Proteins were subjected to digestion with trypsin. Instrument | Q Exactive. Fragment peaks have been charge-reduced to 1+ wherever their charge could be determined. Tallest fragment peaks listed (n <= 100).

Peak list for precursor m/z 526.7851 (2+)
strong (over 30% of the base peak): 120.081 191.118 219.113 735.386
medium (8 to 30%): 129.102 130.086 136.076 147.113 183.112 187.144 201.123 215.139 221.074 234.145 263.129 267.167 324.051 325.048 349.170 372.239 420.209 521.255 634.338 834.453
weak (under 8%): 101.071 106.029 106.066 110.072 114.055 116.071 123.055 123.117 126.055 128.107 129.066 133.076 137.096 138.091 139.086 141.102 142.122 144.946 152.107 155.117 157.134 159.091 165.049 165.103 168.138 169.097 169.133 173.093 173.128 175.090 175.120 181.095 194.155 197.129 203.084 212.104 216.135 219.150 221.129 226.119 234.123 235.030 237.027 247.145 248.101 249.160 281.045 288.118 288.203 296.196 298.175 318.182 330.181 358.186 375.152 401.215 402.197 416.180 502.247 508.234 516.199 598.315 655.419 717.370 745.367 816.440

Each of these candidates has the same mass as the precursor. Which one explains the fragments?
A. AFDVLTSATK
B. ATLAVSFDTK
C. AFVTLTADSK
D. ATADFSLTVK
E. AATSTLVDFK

Selected: C, AFVTLTADSK. b and y ion matches: 3 for A, 2 for B, 10 for C, 2 for D and 1 for E.

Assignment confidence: 99%
Peak assignments:
191.118 a2
120.081 imm. F
219.113 b2
735.386 y7
234.145 y2
834.453 y8
521.255 y5
129.102 y1-H2O
634.338 y6
349.170 y3
147.113 y1
201.123 internal VT
130.086 y1-NH3
420.209 y4
183.112 internal VT-H2O
187.144 internal TL-CO
215.139 internal TL
173.128 internal VT-CO
219.150 internal FV-CO
197.129 internal TL-H2O
216.135 y2-H2O
288.118 internal TAD
173.093 internal TA
318.182 b3
401.215 b4-H2O
816.440 y8-H2O
717.370 y7-H2O
402.197 y4-H2O
247.145 internal FV
375.152 internal TADS